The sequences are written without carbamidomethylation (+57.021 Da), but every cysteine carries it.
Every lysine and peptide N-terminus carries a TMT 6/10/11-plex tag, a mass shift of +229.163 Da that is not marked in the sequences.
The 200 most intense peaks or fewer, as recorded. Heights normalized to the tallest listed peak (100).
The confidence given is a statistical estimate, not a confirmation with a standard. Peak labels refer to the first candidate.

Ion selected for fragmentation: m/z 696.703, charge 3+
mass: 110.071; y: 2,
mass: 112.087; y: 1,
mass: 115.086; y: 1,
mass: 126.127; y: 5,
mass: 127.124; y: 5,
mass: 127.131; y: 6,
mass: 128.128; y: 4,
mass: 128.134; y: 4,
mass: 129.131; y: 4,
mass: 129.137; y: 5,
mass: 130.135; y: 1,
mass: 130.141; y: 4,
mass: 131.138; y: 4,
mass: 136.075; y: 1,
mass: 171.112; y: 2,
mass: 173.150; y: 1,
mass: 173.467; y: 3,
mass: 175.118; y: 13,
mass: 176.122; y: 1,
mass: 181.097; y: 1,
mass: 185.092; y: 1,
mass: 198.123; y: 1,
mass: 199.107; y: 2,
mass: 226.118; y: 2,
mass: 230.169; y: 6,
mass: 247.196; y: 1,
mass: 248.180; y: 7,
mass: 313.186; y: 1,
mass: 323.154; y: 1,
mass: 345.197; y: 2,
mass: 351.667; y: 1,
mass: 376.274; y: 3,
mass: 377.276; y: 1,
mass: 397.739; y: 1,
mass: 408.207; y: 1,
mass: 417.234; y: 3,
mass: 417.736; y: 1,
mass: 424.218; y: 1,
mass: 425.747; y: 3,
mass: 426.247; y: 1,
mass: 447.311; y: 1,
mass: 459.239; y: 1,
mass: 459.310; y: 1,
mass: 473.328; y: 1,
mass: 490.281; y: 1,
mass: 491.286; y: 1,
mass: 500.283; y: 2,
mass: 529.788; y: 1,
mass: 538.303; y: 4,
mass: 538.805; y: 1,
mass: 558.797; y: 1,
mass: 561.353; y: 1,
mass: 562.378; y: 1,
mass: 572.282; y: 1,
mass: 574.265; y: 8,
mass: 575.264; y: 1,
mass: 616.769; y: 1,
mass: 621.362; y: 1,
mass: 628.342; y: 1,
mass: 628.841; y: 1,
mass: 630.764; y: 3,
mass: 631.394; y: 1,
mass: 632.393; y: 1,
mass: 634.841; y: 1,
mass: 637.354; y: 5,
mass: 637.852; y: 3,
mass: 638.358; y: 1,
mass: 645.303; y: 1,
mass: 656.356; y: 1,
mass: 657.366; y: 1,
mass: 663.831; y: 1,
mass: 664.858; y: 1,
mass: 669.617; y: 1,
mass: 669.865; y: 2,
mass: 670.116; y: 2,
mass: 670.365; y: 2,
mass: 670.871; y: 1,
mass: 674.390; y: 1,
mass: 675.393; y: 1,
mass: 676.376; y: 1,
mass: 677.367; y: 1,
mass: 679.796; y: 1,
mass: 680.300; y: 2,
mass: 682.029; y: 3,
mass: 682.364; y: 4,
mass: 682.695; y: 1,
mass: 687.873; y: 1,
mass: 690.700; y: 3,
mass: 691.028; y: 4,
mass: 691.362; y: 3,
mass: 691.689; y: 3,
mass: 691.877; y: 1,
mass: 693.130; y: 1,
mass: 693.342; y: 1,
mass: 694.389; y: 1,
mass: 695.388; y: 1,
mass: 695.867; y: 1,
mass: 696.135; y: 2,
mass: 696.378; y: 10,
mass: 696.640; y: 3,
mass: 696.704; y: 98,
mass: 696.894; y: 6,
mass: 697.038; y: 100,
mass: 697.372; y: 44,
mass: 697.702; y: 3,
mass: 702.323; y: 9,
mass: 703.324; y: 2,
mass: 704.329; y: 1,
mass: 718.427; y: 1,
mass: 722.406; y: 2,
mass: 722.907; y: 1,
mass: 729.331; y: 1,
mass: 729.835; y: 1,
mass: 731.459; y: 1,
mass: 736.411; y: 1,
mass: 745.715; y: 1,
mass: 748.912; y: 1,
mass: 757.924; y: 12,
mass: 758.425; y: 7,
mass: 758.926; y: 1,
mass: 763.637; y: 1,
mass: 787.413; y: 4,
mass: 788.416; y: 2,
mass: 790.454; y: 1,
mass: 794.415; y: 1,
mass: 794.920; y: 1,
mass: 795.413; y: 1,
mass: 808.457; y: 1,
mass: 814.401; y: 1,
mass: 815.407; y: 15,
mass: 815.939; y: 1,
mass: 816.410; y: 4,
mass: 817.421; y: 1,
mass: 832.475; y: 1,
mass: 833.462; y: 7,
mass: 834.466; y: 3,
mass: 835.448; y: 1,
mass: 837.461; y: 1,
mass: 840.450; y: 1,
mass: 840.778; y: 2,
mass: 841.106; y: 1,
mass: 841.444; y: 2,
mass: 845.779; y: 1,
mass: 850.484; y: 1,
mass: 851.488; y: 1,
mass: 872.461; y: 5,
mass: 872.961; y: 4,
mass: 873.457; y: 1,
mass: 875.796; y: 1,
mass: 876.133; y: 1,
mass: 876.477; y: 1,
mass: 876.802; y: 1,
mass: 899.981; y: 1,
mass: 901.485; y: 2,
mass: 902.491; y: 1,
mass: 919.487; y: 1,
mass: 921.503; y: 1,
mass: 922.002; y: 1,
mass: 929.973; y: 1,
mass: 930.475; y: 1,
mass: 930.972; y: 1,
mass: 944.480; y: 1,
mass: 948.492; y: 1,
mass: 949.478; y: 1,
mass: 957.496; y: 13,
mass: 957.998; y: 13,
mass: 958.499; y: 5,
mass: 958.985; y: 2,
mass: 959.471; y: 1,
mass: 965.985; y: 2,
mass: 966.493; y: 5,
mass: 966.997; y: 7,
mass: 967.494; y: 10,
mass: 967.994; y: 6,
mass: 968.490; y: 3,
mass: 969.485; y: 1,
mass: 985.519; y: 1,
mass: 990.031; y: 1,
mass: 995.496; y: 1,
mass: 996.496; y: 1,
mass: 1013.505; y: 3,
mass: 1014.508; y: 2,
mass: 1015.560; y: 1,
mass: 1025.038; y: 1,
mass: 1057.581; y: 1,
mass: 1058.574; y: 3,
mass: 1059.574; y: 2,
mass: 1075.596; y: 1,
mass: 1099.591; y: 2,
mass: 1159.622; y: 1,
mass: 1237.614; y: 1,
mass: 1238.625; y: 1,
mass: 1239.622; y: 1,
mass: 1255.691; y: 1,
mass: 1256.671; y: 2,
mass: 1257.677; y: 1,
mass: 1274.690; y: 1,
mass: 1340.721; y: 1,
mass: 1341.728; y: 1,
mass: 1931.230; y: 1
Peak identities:
mz,ion
175.118,y1
500.283,y4
850.484,y7
425.747,y7++
1075.596,y9
538.303,y9++
637.354,y11++
722.406,y13++
757.924,y14++
872.461,y16++
345.197,b1
459.239,b2
574.265,b3
645.303,b4
702.323,b5
815.407,b6
1013.505,b8
1238.625,b10
794.920,b13++
899.981,b15++
957.496,b16++
736.411,y6-NH3
832.475,y7-H2O
833.462,y7-NH3
417.234,y7-NH3++
1057.581,y9-H2O
1058.574,y9-NH3
529.788,y9-NH3++
1159.622,y10-NH3
1255.691,y11-H2O
1256.671,y11-NH3
628.342,y11-H2O++
628.841,y11-NH3++
748.912,y14-H2O++
995.496,b8-H2O
948.492,b16-H2O++
787.413,a6
985.519,a8
690.700,precursor-H2O+++
691.028,precursor-NH3+++
696.704,precursor+++
171.112,int(GL)
181.097,int(PT-H2O)
198.123,int(PQ-CO)
199.107,int(PT)
226.118,int(PQ)
424.218,int(PTPQ)
561.353,int(PPRPI)
676.376,int(PPRPID)
112.087,immonium R-NH3
230.169,tag ion
126.127,reporter
127.124,reporter
127.131,reporter
128.128,reporter
128.134,reporter
129.131,reporter
129.137,reporter
130.135,reporter
130.141,reporter
131.138,reporter
176.122,y1 M+1
417.736,y7-NH3++ M+1
426.247,y7++ M+1
538.805,y9++ M+1
575.264,b3 M+1
637.852,y11++ M+1
638.358,y11++ M+2
691.362,precursor-NH3+++ M+1
697.038,precursor+++ M+1
697.372,precursor+++ M+2
697.702,precursor+++ M+3
703.324,b5 M+1
704.329,b5 M+2
722.907,y13++ M+1
758.425,y14++ M+1
758.926,y14++ M+2
788.416,a6 M+1
816.410,b6 M+1
834.466,y7-NH3 M+1
851.488,y7 M+1
872.961,y16++ M+1
873.457,y16++ M+2
957.998,b16++ M+1
958.499,b16++ M+2
996.496,b8-H2O M+1
1014.508,b8 M+1
1059.574,y9-NH3 M+1
1239.622,b10 M+1
1257.677,y11-NH3 M+1
Call: DNDAGLPTPQPPRPIDR - 0.99
Modified residues: only the fixed ones
Calculated mass: 2087.0963 Da
Intensity explained: 76%
Bonds covered: 11 of 16
Protein: PH-response regulator protein palI/RIM9 (CTHT_0012140, G0S129)
Residues: 507-523
Species: Chaetomium thermophilum

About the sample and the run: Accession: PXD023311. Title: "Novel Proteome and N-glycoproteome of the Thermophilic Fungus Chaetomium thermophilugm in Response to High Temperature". Taxon: Thermochaetoides thermophila. Recorded for this sample: strain: CGMCC 3.17990; material: mycelium; medium: CCM medium; time: 3 days growth; temperature: 30, 50 and 55 °C mixed in one TMT set; fraction: 12. Digestion protease: trypsin. The mass spectrometer used was Q Exactive Plus, with HCD as the fragmentation method.